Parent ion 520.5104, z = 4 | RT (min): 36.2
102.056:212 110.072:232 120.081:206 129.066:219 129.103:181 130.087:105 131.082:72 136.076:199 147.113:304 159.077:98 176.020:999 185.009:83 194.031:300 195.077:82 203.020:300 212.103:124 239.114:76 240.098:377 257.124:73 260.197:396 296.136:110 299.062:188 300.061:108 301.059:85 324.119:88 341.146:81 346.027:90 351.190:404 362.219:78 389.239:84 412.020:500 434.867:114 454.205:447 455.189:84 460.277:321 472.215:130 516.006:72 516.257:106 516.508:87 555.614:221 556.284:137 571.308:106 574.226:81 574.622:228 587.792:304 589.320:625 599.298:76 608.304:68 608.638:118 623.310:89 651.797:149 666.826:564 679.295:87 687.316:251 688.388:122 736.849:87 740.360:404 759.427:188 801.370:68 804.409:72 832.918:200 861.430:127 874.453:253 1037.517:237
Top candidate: N(deam)IDKKFSAHYDAVEAELK (more likely than not); else NIDKKFSAHYDAVEAELK via the M+1 peak (less likely)
Ions assigned for the leading candidate:
102.056: immonium E
110.072: immonium H
120.081: immonium F
129.103: y1-H2O
130.087: y1-NH3
131.082: internal SA-CO
136.076: immonium Y
147.113: y1
159.077: internal SA
260.197: y2
296.136: internal SAH
389.239: y3
460.277: y4
516.257: precursor-NH3⁴⁺
516.508: precursor-NH3⁴⁺+i
571.308: y5-H2O
587.792: y10²⁺
589.320: y5
623.310: y11²⁺
666.826: y12²⁺
688.388: y6
740.360: y13²⁺
759.427: y7
804.409: y14²⁺
874.453: y8
1037.517: y9

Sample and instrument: Biological source: Homo sapiens. The sample: strain: U2OS; material: cells; method: Q Exactive HF; fraction: F2. Spectra were acquired by HCD fragmentation.